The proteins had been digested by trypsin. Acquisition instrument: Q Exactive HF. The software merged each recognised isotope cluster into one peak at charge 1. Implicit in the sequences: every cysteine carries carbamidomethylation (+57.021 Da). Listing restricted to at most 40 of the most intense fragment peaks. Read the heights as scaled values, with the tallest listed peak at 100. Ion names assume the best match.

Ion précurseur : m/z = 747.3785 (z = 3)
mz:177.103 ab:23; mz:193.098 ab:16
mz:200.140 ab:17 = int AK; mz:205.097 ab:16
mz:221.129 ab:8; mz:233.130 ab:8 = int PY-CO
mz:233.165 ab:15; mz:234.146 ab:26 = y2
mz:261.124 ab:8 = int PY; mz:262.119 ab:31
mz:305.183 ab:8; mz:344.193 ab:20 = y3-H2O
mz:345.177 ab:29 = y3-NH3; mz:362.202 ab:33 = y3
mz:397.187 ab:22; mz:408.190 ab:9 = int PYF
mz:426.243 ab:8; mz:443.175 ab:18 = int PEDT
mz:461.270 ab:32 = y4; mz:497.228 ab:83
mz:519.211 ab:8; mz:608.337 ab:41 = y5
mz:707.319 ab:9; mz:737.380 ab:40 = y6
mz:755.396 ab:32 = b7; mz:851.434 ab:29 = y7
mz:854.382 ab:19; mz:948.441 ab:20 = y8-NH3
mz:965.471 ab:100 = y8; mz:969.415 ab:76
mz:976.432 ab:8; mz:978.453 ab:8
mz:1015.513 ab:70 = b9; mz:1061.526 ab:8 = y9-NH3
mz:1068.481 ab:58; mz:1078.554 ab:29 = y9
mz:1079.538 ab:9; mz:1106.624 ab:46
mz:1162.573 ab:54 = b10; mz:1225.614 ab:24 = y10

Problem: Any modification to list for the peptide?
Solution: None.

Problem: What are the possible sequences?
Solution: IAKPEDTPYFINNEFVQSK
Conf.: 99%

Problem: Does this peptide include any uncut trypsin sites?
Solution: Missed sites: 0.

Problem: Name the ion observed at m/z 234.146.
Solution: The ion at m/z 234.146 is y2, corresponding to the last 2 residues (SK), charge 1+.

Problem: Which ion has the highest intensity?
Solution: m/z 965.471 is y8: the last 8 residues (NNEFVQSK), charge 1+.